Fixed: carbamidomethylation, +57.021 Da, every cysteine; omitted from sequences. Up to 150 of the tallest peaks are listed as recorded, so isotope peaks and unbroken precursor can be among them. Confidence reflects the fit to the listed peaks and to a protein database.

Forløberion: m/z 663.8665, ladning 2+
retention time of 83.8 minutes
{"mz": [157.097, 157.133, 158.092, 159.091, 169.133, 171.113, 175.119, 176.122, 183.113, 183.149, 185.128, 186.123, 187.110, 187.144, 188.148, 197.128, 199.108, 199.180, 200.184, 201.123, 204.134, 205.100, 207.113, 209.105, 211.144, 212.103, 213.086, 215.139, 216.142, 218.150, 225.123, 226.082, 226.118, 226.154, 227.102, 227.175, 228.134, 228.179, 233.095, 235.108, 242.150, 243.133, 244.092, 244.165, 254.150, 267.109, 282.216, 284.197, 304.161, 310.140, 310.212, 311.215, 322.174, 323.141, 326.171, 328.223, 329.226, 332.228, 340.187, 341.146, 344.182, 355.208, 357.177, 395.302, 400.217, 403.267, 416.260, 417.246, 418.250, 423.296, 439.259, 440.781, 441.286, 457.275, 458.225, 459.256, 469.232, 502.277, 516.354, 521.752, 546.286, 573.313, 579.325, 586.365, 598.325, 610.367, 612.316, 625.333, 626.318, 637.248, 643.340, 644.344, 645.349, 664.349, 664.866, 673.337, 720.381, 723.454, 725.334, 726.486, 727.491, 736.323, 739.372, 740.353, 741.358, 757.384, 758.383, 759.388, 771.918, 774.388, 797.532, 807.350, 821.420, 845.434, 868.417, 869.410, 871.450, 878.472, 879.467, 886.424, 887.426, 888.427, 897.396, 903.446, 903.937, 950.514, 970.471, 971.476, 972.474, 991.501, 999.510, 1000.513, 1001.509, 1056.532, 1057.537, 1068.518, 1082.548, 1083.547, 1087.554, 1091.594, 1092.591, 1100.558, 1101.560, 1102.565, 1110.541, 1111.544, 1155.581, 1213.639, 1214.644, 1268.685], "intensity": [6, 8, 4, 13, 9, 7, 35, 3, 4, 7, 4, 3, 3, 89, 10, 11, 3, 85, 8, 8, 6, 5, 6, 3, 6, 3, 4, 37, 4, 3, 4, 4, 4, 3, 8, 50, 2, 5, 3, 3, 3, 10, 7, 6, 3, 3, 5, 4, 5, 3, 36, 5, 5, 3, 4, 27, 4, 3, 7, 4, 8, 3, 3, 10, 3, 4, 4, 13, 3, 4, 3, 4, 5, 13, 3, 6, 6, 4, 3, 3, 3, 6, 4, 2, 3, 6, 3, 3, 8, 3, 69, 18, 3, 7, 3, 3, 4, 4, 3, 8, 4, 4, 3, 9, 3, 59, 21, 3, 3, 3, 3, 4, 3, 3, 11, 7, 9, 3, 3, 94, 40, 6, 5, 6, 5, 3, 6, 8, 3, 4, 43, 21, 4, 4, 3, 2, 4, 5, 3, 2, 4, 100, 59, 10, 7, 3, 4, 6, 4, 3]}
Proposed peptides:
1) LLTIENPELER - secure, 99%
Modifications: none; Molecular formula: C58H99N15O20; Explained intensity: 74%; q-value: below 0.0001; Protein match: Arsenite methyltransferase (SPO2690, Q5LQ06)
Assigned peaks:
158.09,y1-NH3
175.12,y1
176.12,y1 M+1
187.14,internal-LT-CO
188.15,internal-LT-CO M+1
197.13,internal-LT-H2O
199.11,internal-PE-CO
199.18,a2
200.18,a2 M+1
212.10,internal-NP
215.14,internal-LT
216.14,internal-LT M+1
225.12,internal-IE-H2O
226.08,internal-EN-H2O
227.10,internal-PE
227.18,b2
228.18,b2 M+1
243.13,internal-IE
244.09,internal-EN
304.16,y2
310.21,b3-H2O
311.22,b3-H2O M+1
322.17,y5²⁺
326.17,internal-TIE-H2O
328.22,b3
329.23,b3 M+1
340.19,internal-PEL
341.15,internal-ENP
344.18,internal-TIE
357.18,internal-IEN
400.22,y3-NH3
417.25,y3
418.25,y3 M+1
423.30,b4-H2O
458.23,internal-TIEN
469.23,internal-PELE
546.29,y4
598.33,y10-H2O²⁺
625.33,y5-H2O
626.32,y5-NH3
643.34,y5
644.34,y5 M+1
645.35,y5 M+2
739.37,y6-H2O
740.35,y6-NH3
741.36,y6-NH3 M+1
757.38,y6
758.38,y6 M+1
759.39,y6 M+2
868.42,y7-H2O
886.42,y7
887.43,y7 M+1
888.43,y7 M+2
999.51,y8
1000.51,y8 M+1
1001.51,y8 M+2
1082.55,y9-H2O
1083.55,y9-H2O M+1
1100.56,y9
1101.56,y9 M+1
1102.57,y9 M+2
1213.64,y10
1214.64,y10 M+1

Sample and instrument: Species in the dataset: Alteromonas macleodii and Ruegeria pomeroyi DSS-3. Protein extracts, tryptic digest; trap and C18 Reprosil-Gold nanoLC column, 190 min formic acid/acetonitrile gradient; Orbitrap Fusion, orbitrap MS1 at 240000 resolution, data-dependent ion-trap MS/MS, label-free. Digestion: trypsin. Source instrument: Orbitrap Fusion.